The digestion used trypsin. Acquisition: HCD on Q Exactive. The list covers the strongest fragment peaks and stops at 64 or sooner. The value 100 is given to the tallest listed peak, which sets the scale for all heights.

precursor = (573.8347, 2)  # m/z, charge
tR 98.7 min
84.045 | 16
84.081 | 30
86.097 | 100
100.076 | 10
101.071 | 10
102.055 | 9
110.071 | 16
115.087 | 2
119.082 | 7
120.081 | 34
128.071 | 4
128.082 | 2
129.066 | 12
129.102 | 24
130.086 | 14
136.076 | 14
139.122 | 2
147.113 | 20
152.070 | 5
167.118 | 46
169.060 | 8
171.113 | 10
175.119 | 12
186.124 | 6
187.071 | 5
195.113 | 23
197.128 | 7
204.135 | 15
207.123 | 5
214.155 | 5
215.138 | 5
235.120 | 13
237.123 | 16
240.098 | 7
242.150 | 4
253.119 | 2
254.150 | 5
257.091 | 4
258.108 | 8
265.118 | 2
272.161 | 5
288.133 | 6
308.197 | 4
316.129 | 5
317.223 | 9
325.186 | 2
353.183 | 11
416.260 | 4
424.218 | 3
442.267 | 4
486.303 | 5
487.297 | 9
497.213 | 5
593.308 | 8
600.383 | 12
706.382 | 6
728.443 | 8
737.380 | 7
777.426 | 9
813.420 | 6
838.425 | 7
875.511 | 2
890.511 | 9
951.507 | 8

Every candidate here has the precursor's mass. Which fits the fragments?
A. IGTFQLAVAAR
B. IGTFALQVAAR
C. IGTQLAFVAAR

Answer: A

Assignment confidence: 0.99
What each peak is: {"84.045": "imm. Q-NH3", "86.097": "imm. L/I", "101.071": "imm. Q", "120.081": "imm. F", "171.113": "b2", "175.119": "y1", "242.150": "internal-AVA", "254.150": "b3-H2O", "272.161": "b3", "416.260": "y4", "487.297": "y5", "600.383": "y6", "728.443": "y7", "875.511": "y8"}